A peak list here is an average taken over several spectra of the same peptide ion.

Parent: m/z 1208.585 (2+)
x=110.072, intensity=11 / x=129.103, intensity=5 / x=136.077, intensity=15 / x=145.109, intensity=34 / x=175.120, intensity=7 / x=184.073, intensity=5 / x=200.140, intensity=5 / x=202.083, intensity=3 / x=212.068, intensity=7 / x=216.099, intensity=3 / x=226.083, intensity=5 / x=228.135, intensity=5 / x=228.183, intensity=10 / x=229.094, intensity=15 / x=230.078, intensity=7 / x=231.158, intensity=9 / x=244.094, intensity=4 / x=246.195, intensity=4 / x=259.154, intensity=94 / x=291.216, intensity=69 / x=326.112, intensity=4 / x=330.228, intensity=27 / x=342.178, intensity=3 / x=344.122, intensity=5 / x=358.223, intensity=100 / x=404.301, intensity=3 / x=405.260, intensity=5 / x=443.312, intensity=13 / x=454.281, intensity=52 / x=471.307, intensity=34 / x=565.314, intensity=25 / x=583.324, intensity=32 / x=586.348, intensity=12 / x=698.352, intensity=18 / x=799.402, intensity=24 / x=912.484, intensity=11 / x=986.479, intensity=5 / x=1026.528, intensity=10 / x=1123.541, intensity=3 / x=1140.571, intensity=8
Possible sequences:
1. [iTRAQ4plex]-NVINGNNDYQNNLTDEYK[iTRAQ4plex] | very strong
Modifications: an iTRAQ 4-plex tag on the N-terminus and an iTRAQ 4-plex tag on K18; Molecular formula: C97[13C]6H158N28[15N]2O37; Calculated monoisotopic mass: 2415.1546 Da; Cleavages seen: 11 of 17
Fragment matches: 291.216 [y1], 454.281 [y2], 583.324 [y3], 698.352 [y4], 799.402 [y5], 912.484 [y6], 1026.528 [y7], 1140.571 [y8], 259.154 [b1], 358.223 [b2], 471.307 [b3], 565.314 [y3-H2O], 1123.541 [y8-NH3], 231.158 [a1], 330.228 [a2], 443.312 [a3], 200.140 [int IN-CO], 202.083 [int ND-CO], 228.135 [int IN], 229.094 [int NN], 230.078 [int ND], 342.178 [int NNL], 344.122 [int NND], 136.077 [imm Y], 145.109 [tag ion]

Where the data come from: Species: Plasmodium falciparum. Fragmented using HCD.